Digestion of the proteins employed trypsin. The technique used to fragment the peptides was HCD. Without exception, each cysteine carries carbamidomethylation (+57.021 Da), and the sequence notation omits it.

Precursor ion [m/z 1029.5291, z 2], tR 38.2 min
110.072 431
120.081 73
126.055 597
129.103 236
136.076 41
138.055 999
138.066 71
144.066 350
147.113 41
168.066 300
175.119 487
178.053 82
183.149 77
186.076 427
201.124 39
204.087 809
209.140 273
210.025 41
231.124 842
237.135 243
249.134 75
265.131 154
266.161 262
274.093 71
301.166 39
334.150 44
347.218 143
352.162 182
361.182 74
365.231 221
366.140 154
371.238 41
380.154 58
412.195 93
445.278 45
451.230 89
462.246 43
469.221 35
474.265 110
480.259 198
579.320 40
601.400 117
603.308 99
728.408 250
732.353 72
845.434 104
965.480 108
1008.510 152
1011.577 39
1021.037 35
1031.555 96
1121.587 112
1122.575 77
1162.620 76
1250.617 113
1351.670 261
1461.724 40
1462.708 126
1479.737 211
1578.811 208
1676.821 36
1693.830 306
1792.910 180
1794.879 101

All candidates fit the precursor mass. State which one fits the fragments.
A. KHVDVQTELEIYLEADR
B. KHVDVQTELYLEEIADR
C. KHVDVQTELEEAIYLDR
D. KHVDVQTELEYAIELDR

B, KHVDVQTELYLEEIADR. Tally of matched b and y ions: 16 for A, 19 for B, 14 for C and 14 for D.

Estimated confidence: confident, 99%
Interpreted peaks: 175.119 = y1+, 361.182 = y3+, 474.265 = y4+, 603.308 = y5+, 732.353 = y6+, 845.434 = y7+, 1008.510 = y8+, 1121.587 = y9+, 1250.617 = y10+, 1351.670 = y11+, 1479.737 = y12+, 1578.811 = y13+, 1693.830 = y14+, 1792.910 = y15+, 965.480 = y16++, 266.161 = b2+, 365.231 = b3+, 480.259 = b4+, 579.320 = b5+, 1461.724 = y12-H2O+, 1462.708 = y12-NH3+, 1676.821 = y14-NH3+, 249.134 = b2-NH3+, 347.218 = b3-H2O+, 462.246 = b4-H2O+, 352.162 = HVD internal, 451.230 = HVDV internal, 110.072 = imm H, 136.076 = imm Y